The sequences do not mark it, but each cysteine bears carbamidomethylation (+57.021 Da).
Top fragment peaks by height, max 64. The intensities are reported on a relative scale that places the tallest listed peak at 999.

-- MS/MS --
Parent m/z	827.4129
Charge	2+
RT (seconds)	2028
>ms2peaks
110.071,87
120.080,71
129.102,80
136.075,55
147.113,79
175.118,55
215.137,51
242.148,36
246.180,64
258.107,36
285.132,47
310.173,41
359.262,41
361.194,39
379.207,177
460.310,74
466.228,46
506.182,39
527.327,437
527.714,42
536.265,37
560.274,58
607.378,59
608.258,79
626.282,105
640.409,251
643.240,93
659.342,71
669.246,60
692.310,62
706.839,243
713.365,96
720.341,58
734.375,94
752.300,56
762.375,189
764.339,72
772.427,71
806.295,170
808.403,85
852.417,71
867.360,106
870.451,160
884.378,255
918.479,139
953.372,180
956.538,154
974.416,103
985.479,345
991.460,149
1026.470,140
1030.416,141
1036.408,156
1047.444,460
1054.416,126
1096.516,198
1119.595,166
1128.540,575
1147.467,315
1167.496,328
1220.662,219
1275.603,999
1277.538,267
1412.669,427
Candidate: LQHFDNEYFTLVK
Confidence: 0.99
Precursor mass error: -5.2 ppm; Matched intensity: 46%; Bonds covered: 9 of 12; Measured neutral mass: 1652.811 Da
Peak identities: 110.071 [imm(H)], 120.080 [imm(F)], 129.102 [y1-18], 136.075 [imm(Y)], 147.113 [y1], 215.137 [internal TL], 242.148 [b2], 246.180 [y2], 285.132 [internal HF], 359.262 [y3], 361.194 [b3-18], 379.207 [b3], 460.310 [y4], 506.182 [internal FDNE], 607.378 [y5], 706.839 [y11^2], 867.360 [b7-17], 884.378 [b7], 1030.416 [b8-17], 1047.444 [b8], 1128.540 [y9], 1275.603 [y10], 1277.538 [b10-18], 1412.669 [y11]

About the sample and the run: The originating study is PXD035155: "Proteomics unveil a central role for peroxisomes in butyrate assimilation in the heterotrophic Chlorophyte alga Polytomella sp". Sample from Polytomella sp. SAG 198.80. Conditions of this sample: strain: SAG 198.80; material: cells; medium: HAP medium with acetate (1 gC/L); time: exponential growth phase. The protein sample was treated with trypsin for digestion. The experiment used Q Exactive HF as its mass spectrometer.